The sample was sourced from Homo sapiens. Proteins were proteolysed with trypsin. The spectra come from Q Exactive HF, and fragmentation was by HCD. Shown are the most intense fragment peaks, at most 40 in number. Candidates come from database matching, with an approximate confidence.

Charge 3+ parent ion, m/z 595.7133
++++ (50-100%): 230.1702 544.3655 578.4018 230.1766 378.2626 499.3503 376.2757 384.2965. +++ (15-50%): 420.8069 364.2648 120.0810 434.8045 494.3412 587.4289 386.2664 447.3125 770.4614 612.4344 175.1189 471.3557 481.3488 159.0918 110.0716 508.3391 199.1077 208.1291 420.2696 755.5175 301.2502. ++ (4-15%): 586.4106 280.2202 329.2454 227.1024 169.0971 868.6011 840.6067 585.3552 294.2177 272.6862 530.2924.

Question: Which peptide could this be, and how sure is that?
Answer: (tmt)-K(tmt)PALFPEPAK(tmt)
Probability correct: 99%

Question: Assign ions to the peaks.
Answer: 120.0810 [Imm-F]; 230.1702 [whole tag]; 272.6862 [y3++]; 294.2177 [b1++]; 376.2757 [y1+]; 378.2626 [b3++]; 434.8045 [b4++]; 447.3125 [y2+]; 508.3391 [b5++]; 544.3655 [y3+]; 587.4289 [b1+]; 755.5175 [b3+]; 770.4614 [y5+]; 840.6067 [a4+]; 868.6011 [b4+]

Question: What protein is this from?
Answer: Chromosome alignment-maintaining phosphoprotein 1 (CHAMP1, Q96JM3), residues 527 to 536.